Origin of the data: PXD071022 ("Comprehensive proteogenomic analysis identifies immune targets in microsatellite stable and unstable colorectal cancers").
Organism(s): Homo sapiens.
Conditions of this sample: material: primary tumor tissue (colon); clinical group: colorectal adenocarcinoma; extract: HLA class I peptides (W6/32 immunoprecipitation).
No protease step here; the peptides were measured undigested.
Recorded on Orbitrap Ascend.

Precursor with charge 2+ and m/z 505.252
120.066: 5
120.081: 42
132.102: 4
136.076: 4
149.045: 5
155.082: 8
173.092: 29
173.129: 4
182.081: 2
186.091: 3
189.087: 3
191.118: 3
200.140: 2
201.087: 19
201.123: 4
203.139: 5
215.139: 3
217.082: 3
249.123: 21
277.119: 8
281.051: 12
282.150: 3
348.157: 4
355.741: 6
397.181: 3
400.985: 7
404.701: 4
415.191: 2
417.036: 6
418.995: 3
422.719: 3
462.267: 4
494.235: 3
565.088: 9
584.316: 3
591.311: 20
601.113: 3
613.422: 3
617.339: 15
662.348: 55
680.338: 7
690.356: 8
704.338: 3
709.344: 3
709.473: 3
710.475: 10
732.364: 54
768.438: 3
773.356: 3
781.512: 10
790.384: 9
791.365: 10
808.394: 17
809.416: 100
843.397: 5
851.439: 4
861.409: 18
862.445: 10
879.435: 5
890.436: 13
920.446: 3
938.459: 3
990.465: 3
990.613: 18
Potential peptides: {"AEFAERSVT": "99%"}
Modifications: none
Calculated monoisotopic mass: 1008.4876 Da
Share of listed intensity explained: 53%
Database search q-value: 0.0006
Protein: Tropomyosin alpha-1 chain (TPM1, P09493)
Protein positions: 239-247
Protein's organism: Homo sapiens
Stretches of unproven order: none
Fragment annotation: 120.066 (y1), 120.081 (Imm-F), 173.092 (a2), 201.087 (b2), 201.123 (y2-H2O), 249.123 (internal EF-CO), 277.119 (internal EF), 348.157 (b3), 462.267 (y4), 591.311 (y5), 662.348 (y6), 704.338 (b6), 773.356 (b7-H2O), 791.365 (b7), 809.416 (y7), 862.445 (a8), 890.436 (b8), 920.446 (y8-H2O), 938.459 (y8)